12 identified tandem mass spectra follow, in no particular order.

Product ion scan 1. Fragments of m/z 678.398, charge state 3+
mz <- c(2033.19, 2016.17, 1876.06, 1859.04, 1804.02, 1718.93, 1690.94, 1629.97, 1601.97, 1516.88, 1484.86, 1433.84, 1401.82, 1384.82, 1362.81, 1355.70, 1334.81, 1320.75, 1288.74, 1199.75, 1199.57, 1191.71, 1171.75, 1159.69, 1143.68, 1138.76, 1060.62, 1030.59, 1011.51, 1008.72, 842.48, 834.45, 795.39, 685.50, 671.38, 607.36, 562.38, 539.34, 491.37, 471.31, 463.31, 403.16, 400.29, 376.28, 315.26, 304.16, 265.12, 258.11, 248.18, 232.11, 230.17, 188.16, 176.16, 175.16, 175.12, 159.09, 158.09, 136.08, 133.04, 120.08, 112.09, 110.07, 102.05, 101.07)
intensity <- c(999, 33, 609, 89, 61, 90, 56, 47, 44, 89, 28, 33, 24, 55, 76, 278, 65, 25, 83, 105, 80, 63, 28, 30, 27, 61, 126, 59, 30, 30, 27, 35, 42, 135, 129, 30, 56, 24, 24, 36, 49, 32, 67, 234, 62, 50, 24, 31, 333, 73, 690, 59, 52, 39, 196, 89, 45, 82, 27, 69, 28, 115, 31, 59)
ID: [+229.1629]-LQELEK[+229.1629]YPGIQTR
Conf.: confident
Modified residues: a TMT 6/10/11-plex tag on the N-terminus and a TMT 6/10/11-plex tag on K6
From protein: Dehydrogenase/reductase SDR family member 6 (BDH2, Q9BUT1)
Taxon: Homo sapiens
Measured neutral mass: 2032.172 Da
Stretches of unproven order: P8-G9, Q11-T12
Fragment matches: 175.12 -> y1, 671.38 -> y6, 834.45 -> y7, 1191.71 -> y8, 1320.75 -> y9, 1433.84 -> y10, 1690.94 -> y12, 471.31 -> b2, 842.48 -> b5, 1199.75 -> b6, 1362.81 -> b7, 1516.88 -> b9, 1629.97 -> b10, 158.09 -> y1-NH3, 315.26 -> a1, 1171.75 -> a6, 1334.81 -> a7, 1601.97 -> a10, 2033.19 -> p, 101.07 -> imm Q, 102.05 -> imm E, 112.09 -> imm R-NH3, 136.08 -> imm Y, 230.17 -> intact tag

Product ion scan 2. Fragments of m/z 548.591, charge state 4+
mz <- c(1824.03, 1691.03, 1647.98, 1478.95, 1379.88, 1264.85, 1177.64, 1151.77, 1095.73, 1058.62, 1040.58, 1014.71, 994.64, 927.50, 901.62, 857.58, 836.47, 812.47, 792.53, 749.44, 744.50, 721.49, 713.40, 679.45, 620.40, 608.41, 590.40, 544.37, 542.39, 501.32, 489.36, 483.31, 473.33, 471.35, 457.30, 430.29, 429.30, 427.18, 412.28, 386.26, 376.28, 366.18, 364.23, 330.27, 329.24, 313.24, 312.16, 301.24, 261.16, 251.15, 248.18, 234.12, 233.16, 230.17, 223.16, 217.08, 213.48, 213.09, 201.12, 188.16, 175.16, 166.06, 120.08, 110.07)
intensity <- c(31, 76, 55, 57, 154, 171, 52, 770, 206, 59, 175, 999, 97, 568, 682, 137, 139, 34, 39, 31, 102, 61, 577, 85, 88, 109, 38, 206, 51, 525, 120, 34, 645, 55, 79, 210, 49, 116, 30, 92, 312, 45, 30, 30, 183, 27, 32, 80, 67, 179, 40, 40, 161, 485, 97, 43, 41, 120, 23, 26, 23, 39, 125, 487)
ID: [+229.1629]-VTAPDVDLHLK[+229.1629]APK[+229.1629]
Conf.: confident
Modified residues: a TMT 6/10/11-plex tag on the N-terminus, a TMT 6/10/11-plex tag on K11 and a TMT 6/10/11-plex tag on K14
From protein: Neuroblast differentiation-associated protein AHNAK (AHNAK, Q09666)
Taxon: Homo sapiens
Measured neutral mass: 2190.335 Da
Stretches of unproven order: P4-D5
Fragment matches: 376.28 -> y1, 473.33 -> y2, 544.37 -> y3, 901.62 -> y4, 1014.71 -> y5, 1151.77 -> y6, 1264.85 -> y7, 1379.88 -> y8, 1478.95 -> y9, 1691.03 -> y11, 329.24 -> b1, 430.29 -> b2, 501.32 -> b3, 713.40 -> b5, 812.47 -> b6, 927.50 -> b7, 1040.58 -> b8, 1177.64 -> b9, 1647.98 -> b11, 412.28 -> b2-H2O, 483.31 -> b3-H2O, 301.24 -> a1, 213.09 -> internal PD, 223.16 -> internal LH-CO, 251.15 -> internal LH, 312.16 -> internal PDV, 364.23 -> internal LHL, 366.18 -> internal DLH, 427.18 -> internal PDVD, 429.30 -> internal K[+229.1629]A, 471.35 -> internal LK[+229.1629], 542.39 -> internal LK[+229.1629]A, 608.41 -> internal HLK[+229.1629], 679.45 -> internal HLK[+229.1629]A, 721.49 -> internal LHLK[+229.1629], 110.07 -> imm H, 230.17 -> intact tag

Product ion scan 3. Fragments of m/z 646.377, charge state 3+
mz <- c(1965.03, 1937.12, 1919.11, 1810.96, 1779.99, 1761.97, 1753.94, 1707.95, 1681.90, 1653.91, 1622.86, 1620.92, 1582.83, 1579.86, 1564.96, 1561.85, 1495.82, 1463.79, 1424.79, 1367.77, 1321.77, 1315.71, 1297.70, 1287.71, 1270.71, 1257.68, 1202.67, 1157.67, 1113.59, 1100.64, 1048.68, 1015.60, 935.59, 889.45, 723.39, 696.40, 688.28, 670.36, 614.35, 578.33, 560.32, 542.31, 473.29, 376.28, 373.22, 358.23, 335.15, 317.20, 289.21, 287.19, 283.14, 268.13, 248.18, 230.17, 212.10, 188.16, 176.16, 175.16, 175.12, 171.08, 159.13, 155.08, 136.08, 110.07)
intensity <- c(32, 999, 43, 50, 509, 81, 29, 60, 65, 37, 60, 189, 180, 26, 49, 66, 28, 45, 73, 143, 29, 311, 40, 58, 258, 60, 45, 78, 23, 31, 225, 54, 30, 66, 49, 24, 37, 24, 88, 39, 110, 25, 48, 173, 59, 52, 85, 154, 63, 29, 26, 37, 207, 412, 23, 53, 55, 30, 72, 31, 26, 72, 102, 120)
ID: [+229.1629]-SPTTSADLK[+229.1629]SDK[+229.1629]
Conf.: confident
Modified residues: a TMT 6/10/11-plex tag on the N-terminus, a TMT 6/10/11-plex tag on K9 and a TMT 6/10/11-plex tag on K12
From protein: Breast carcinoma-amplified sequence 1 (BCAS1, O75363)
Taxon: Homo sapiens
Measured neutral mass: 1936.109 Da
Stretches of unproven order: P2-T4, S5-D7, S10-D11
Fragment matches: 376.28 -> y1, 578.33 -> y3, 935.59 -> y4, 1048.68 -> y5, 1321.77 -> y8, 1620.92 -> y11, 317.20 -> b1, 889.45 -> b7, 1561.85 -> b11, 473.29 -> y2-H2O, 560.32 -> y3-H2O, 289.21 -> a1, 1937.12 -> p, 230.17 -> intact tag

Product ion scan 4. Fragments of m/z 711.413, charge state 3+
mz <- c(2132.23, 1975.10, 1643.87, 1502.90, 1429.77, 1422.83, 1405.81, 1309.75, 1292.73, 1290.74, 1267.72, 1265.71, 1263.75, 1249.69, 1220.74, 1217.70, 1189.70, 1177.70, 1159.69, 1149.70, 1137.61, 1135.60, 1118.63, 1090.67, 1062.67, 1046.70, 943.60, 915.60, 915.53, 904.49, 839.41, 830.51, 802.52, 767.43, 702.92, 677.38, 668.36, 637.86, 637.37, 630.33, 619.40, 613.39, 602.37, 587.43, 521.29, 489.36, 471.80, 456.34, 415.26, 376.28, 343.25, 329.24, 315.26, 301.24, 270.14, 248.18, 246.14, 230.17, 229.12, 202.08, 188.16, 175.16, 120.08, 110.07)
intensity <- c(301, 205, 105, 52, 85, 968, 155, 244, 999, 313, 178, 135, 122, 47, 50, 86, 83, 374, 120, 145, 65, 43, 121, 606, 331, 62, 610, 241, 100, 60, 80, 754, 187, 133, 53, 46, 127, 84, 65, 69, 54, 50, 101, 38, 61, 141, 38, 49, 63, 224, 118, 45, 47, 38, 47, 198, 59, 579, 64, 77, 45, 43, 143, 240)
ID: [+229.1629]-VEGDMK[+229.1629]VPDVDIK[+229.1629]
Conf.: probable
Modified residues: a TMT 6/10/11-plex tag on the N-terminus, a TMT 6/10/11-plex tag on K6 and a TMT 6/10/11-plex tag on K13
From protein: Neuroblast differentiation-associated protein AHNAK (AHNAK, Q09666)
Taxon: Homo sapiens
Measured neutral mass: 2131.217 Da
Stretches of unproven order: E2-D4, M5-K6, P8-D9, V10-D11
Fragment matches: 376.28 -> y1, 489.36 -> y2, 915.53 -> y6, 1502.90 -> y9, 329.24 -> b1, 630.33 -> b4, 1118.63 -> b6, 1217.70 -> b7, 1429.77 -> b9, 1643.87 -> b11, 301.24 -> a1, 1189.70 -> a7, 2132.23 -> p, 230.17 -> intact tag

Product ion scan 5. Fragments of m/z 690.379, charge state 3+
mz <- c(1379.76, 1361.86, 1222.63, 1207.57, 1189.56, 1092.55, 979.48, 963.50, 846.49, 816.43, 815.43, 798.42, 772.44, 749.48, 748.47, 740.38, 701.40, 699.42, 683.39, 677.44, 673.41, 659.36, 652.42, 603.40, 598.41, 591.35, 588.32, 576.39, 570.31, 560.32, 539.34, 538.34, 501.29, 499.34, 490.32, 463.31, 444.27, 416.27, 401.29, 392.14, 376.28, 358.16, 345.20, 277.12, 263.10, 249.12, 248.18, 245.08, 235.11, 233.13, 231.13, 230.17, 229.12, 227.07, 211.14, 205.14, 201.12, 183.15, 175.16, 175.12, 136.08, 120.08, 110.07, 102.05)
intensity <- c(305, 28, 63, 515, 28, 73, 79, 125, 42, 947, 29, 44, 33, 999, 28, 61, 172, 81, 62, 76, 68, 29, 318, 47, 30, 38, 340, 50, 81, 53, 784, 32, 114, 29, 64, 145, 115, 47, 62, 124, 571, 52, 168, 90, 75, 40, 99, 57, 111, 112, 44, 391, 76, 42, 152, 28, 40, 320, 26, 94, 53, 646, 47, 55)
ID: [+229.1629]-DVGSLDFEDLPLYK[+229.1629]
Conf.: confident
Modified residues: a TMT 6/10/11-plex tag on the N-terminus and a TMT 6/10/11-plex tag on K14
From protein: Lysophospholipase D GDPD3 (GDPD3, Q7L5L3)
Taxon: Homo sapiens
Measured neutral mass: 2068.115 Da
Stretches of unproven order: none
Fragment matches: 376.28 -> y1, 539.34 -> y2, 652.42 -> y3, 749.48 -> y4, 345.20 -> b1, 444.27 -> b2, 501.29 -> b3, 588.32 -> b4, 701.40 -> b5, 816.43 -> b6, 963.50 -> b7, 1092.55 -> b8, 1207.57 -> b9, 570.31 -> b4-H2O, 683.39 -> b5-H2O, 798.42 -> b6-H2O, 1189.56 -> b9-H2O, 416.27 -> a2, 560.32 -> a4, 673.41 -> a5, 183.15 -> internal LP-CO, 201.12 -> internal SL, 211.14 -> internal LP, 227.07 -> internal ED-H2O, 229.12 -> internal LD, 235.11 -> internal DF-CO, 245.08 -> internal ED, 249.12 -> internal FE-CO, 263.10 -> internal DF, 277.12 -> internal FE, 358.16 -> internal EDL, 392.14 -> internal DFE, 102.05 -> imm E, 120.08 -> imm F, 136.08 -> imm Y, 230.17 -> intact tag

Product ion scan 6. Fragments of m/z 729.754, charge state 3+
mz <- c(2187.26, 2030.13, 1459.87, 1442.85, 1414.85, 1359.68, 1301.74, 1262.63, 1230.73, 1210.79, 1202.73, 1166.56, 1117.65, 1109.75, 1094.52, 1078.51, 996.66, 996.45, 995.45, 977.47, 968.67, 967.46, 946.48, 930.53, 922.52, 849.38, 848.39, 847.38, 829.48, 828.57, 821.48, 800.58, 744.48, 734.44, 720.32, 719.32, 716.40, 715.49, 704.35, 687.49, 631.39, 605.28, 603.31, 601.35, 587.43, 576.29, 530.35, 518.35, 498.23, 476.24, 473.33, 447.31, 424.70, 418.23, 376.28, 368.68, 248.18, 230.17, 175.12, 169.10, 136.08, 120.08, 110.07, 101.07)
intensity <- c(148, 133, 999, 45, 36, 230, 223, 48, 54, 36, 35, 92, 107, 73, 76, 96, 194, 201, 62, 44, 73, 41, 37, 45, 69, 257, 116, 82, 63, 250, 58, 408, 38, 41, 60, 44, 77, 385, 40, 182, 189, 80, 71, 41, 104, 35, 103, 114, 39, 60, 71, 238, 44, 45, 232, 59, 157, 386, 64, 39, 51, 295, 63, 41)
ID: [+229.1629]-K[+229.1629]QIPAITC[+57.0215]IQSQWR
Conf.: confident
Modified residues: a TMT 6/10/11-plex tag on the N-terminus, a TMT 6/10/11-plex tag on K1 and carbamidomethylation on C8
From protein: Ras GTPase-activating-like protein IQGAP1 (IQGAP1, P46940)
Taxon: Homo sapiens
Measured neutral mass: 2186.240 Da
Stretches of unproven order: C8-I9, S11-W13
Fragment matches: 175.12 -> y1, 576.29 -> y4, 704.35 -> y5, 977.47 -> y7, 1078.51 -> y8, 1262.63 -> y10, 1359.68 -> y11, 587.43 -> b1, 715.49 -> b2, 828.57 -> b3, 996.66 -> b5, 1109.75 -> b6, 1210.79 -> b7, 687.49 -> a2, 800.58 -> a3, 968.67 -> a5, 2187.26 -> p, 101.07 -> imm Q, 230.17 -> intact tag

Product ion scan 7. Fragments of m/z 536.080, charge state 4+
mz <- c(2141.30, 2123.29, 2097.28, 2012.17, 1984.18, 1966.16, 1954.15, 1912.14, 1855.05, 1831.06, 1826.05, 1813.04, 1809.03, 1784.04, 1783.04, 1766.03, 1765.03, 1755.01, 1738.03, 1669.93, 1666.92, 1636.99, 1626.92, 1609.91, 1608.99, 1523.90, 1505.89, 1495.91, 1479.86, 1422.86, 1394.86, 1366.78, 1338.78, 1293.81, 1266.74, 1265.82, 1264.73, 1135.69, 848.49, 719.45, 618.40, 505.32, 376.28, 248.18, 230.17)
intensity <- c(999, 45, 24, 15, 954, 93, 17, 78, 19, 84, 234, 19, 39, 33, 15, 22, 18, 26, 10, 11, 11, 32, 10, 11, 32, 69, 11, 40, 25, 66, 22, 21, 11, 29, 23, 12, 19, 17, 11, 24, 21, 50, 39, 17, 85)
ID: [+229.1629]-GK[+229.1629]YK[+229.1629]EETIEK[+229.1629]
Conf.: probable
Modified residues: a TMT 6/10/11-plex tag on the N-terminus, a TMT 6/10/11-plex tag on K2, a TMT 6/10/11-plex tag on K4 and a TMT 6/10/11-plex tag on K10
From protein: Large ribosomal subunit protein uL24 (RPL26, P61254)
Taxon: Homo sapiens
Measured neutral mass: 2140.291 Da
Stretches of unproven order: G1-E5
Fragment matches: 376.28 -> y1, 505.32 -> y2, 618.40 -> y3, 719.45 -> y4, 848.49 -> y5, 1293.81 -> b5, 1422.86 -> b6, 1523.90 -> b7, 1636.99 -> b8, 1766.03 -> b9, 1505.89 -> b7-H2O, 1265.82 -> a5, 1394.86 -> a6, 1495.91 -> a7, 1608.99 -> a8, 1738.03 -> a9, 2141.30 -> p, 230.17 -> intact tag

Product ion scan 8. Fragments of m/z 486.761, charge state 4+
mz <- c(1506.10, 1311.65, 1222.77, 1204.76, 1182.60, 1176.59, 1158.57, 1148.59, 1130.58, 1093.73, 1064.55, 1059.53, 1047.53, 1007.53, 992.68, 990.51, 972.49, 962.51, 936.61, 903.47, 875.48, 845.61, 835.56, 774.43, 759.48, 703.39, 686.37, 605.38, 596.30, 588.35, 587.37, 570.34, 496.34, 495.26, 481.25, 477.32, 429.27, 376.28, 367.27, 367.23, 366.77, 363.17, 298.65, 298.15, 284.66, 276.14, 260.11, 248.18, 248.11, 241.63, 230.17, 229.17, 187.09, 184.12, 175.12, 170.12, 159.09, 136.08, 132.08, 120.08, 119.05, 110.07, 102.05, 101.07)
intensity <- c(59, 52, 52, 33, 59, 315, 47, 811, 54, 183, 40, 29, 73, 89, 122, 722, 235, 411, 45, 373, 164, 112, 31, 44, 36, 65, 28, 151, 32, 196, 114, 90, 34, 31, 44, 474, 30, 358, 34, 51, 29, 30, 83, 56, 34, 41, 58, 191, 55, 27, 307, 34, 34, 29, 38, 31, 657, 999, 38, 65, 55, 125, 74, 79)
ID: [+229.1629]-SRTEAESWYQTK[+229.1629]
Conf.: confident
Modified residues: a TMT 6/10/11-plex tag on the N-terminus and a TMT 6/10/11-plex tag on K12
From protein: Keratin, type II cytoskeletal 5 (KRT5, P13647)
Taxon: Homo sapiens
Measured neutral mass: 1943.015 Da
Stretches of unproven order: S1-E4
Fragment matches: 376.28 -> y1, 477.32 -> y2, 605.38 -> y3, 703.39 -> b4, 774.43 -> b5, 903.47 -> b6, 990.51 -> b7, 1176.59 -> b8, 587.37 -> y3-H2O, 588.35 -> y3-NH3, 686.37 -> b4-NH3, 972.49 -> b7-H2O, 1158.57 -> b8-H2O, 875.48 -> a6, 962.51 -> a7, 1148.59 -> a8, 101.07 -> imm Q, 102.05 -> imm E, 136.08 -> imm Y, 159.09 -> imm W, 230.17 -> intact tag

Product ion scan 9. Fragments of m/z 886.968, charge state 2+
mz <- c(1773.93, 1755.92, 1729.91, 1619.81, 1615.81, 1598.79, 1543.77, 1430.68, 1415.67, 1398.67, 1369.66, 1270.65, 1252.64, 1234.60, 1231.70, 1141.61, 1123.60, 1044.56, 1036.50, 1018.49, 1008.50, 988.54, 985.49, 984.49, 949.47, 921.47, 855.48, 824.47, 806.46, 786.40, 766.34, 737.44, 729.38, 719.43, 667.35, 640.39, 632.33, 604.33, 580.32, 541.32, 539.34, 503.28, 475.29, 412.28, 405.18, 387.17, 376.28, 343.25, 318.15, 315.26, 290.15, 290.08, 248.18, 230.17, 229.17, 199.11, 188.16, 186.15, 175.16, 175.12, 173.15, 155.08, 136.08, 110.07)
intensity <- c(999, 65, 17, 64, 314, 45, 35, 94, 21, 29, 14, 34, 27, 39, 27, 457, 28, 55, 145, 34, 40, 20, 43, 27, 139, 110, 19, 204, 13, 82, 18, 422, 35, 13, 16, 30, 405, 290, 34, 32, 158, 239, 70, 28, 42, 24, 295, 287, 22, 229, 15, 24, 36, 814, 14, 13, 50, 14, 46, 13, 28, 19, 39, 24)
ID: [+229.1629]-IC[+57.0215]EPGYSPTYK[+229.1629]
Conf.: confident
Modified residues: a TMT 6/10/11-plex tag on the N-terminus, carbamidomethylation on C2 and a TMT 6/10/11-plex tag on K11
From protein: Cathepsin B (CTSB, P07858)
Taxon: Homo sapiens
Measured neutral mass: 1771.921 Da
Stretches of unproven order: none
Fragment matches: 376.28 -> y1, 539.34 -> y2, 640.39 -> y3, 737.44 -> y4, 824.47 -> y5, 1044.56 -> y7, 1141.61 -> y8, 1270.65 -> y9, 1430.68 -> y10, 343.25 -> b1, 503.28 -> b2, 632.33 -> b3, 729.38 -> b4, 786.40 -> b5, 949.47 -> b6, 1036.50 -> b7, 1234.60 -> b9, 719.43 -> y4-H2O, 806.46 -> y5-H2O, 1123.60 -> y8-H2O, 1252.64 -> y9-H2O, 1018.49 -> b7-H2O, 315.26 -> a1, 475.29 -> a2, 604.33 -> a3, 921.47 -> a6, 1008.50 -> a7, 155.08 -> internal PG, 199.11 -> internal PT, 290.08 -> internal C[+57.0215]E, 318.15 -> internal PGY, 405.18 -> internal PGYS, 136.08 -> imm Y, 230.17 -> intact tag

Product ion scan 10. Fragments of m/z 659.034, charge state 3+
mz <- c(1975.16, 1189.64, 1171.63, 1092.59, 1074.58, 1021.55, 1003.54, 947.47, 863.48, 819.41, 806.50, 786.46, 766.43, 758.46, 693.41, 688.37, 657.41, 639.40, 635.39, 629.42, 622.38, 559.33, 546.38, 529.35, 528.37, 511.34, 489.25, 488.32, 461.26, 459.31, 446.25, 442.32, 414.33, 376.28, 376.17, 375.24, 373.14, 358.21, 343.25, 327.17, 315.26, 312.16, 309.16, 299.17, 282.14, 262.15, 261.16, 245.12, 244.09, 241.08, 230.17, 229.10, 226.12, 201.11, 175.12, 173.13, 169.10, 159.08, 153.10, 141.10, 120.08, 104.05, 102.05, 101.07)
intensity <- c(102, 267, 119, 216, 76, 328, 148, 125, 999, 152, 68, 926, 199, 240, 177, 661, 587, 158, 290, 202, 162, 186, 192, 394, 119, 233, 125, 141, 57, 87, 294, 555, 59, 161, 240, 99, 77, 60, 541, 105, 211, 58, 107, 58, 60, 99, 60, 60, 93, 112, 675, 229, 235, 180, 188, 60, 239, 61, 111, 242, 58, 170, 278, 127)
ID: [+229.1629]-IVSQEPAGTPMFLLSR
Conf.: confident
Modified residues: a TMT 6/10/11-plex tag on the N-terminus
From protein: Desmoglein-3 (DSG3, P32926)
Taxon: Homo sapiens
Measured neutral mass: 1974.080 Da
Stretches of unproven order: G8-T9
Fragment matches: 175.12 -> y1, 262.15 -> y2, 375.24 -> y3, 488.32 -> y4, 635.39 -> y5, 766.43 -> y6, 863.48 -> y7, 1021.55 -> y9, 1092.59 -> y10, 1189.64 -> y11, 343.25 -> b1, 442.32 -> b2, 529.35 -> b3, 657.41 -> b4, 786.46 -> b5, 245.12 -> y2-NH3, 358.21 -> y3-NH3, 1003.54 -> y9-H2O, 1074.58 -> y10-H2O, 1171.63 -> y11-H2O, 511.34 -> b3-H2O, 639.40 -> b4-H2O, 315.26 -> a1, 414.33 -> a2, 629.42 -> a4, 758.46 -> a5, 141.10 -> internal PA-CO, 159.08 -> internal GT, 169.10 -> internal PA, 201.11 -> internal PM-CO, 226.12 -> internal PAG, 229.10 -> internal PM, 261.16 -> internal FL, 327.17 -> internal PAGT, 376.17 -> internal PMF, 489.25 -> internal PMFL, 101.07 -> imm Q, 102.05 -> imm E, 104.05 -> imm M, 120.08 -> imm F, 230.17 -> intact tag

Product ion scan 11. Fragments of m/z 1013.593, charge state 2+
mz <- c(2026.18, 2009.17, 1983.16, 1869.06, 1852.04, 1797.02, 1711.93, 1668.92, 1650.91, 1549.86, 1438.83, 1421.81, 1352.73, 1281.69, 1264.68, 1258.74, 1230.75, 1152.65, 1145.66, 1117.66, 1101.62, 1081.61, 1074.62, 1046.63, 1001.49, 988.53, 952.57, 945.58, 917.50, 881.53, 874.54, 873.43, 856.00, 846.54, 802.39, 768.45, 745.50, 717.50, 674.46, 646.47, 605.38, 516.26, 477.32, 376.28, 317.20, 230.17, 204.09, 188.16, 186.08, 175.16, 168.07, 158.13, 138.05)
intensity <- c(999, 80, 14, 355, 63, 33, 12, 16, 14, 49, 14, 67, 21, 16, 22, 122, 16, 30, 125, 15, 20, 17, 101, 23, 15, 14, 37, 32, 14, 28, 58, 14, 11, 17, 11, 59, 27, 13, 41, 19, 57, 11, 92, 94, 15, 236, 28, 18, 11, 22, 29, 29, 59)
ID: [+229.1629]-SK[+229.1629]AEAEALYQTK[+229.1629]
Conf.: confident
Modified residues: a TMT 6/10/11-plex tag on the N-terminus, a TMT 6/10/11-plex tag on K2 and a TMT 6/10/11-plex tag on K12
Measured neutral mass: 2025.171 Da
Stretches of unproven order: none
Fragment matches: 376.28 -> y1, 477.32 -> y2, 605.38 -> y3, 768.45 -> y4, 881.53 -> y5, 952.57 -> y6, 1081.61 -> y7, 1152.65 -> y8, 1281.69 -> y9, 1352.73 -> y10, 317.20 -> b1, 674.46 -> b2, 745.50 -> b3, 874.54 -> b4, 945.58 -> b5, 1074.62 -> b6, 1145.66 -> b7, 1258.74 -> b8, 1421.81 -> b9, 1549.86 -> b10, 1650.91 -> b11, 646.47 -> a2, 717.50 -> a3, 846.54 -> a4, 1046.63 -> a6, 1117.66 -> a7, 1230.75 -> a8, 2026.18 -> p, 230.17 -> intact tag

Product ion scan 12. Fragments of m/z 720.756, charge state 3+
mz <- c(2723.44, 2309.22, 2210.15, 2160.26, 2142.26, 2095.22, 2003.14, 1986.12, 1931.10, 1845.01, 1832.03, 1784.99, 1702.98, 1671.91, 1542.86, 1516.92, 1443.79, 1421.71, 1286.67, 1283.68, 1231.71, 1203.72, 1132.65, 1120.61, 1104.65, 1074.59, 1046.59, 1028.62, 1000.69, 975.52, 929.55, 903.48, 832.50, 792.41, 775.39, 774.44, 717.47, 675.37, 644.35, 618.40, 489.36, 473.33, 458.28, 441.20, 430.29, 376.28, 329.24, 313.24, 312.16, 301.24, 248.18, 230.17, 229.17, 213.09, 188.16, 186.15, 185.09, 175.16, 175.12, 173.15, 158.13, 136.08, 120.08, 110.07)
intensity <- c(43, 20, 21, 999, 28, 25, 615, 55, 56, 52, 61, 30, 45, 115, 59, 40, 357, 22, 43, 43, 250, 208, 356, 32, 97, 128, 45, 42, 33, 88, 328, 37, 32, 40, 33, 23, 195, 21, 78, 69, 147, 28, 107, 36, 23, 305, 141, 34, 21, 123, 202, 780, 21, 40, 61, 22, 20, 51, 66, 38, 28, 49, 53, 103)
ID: [+229.1629]-VEGEMK[+229.1629]VPDVEIK[+229.1629]
Conf.: confident
Modified residues: a TMT 6/10/11-plex tag on the N-terminus, a TMT 6/10/11-plex tag on K6 and a TMT 6/10/11-plex tag on K13
From protein: Neuroblast differentiation-associated protein AHNAK (AHNAK, Q09666)
Taxon: Homo sapiens
Measured neutral mass: 2159.246 Da
Stretches of unproven order: G3-E4
Fragment matches: 376.28 -> y1, 489.36 -> y2, 618.40 -> y3, 717.47 -> y4, 832.50 -> y5, 929.55 -> y6, 1028.62 -> y7, 1516.92 -> y9, 1702.98 -> y11, 1832.03 -> y12, 329.24 -> b1, 458.28 -> b2, 644.35 -> b4, 775.39 -> b5, 1132.65 -> b6, 1231.71 -> b7, 1443.79 -> b9, 1542.86 -> b10, 1671.91 -> b11, 1784.99 -> b12, 301.24 -> a1, 430.29 -> a2, 1104.65 -> a6, 1203.72 -> a7, 2160.26 -> p, 312.16 -> internal VPD, 441.20 -> internal PDVE, 675.37 -> internal GEMK[+229.1629], 230.17 -> intact tag

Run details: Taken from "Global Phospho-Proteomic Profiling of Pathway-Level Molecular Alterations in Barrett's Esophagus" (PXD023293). Sample species: Homo sapiens. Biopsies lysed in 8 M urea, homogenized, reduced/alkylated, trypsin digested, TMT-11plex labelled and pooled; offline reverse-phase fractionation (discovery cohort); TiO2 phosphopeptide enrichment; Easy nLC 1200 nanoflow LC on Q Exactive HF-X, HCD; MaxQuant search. Proteolysis was carried out with trypsin. Spectrometer: Q Exactive HF-X. Fragments with a clear isotope pattern were recalculated as singly charged ions.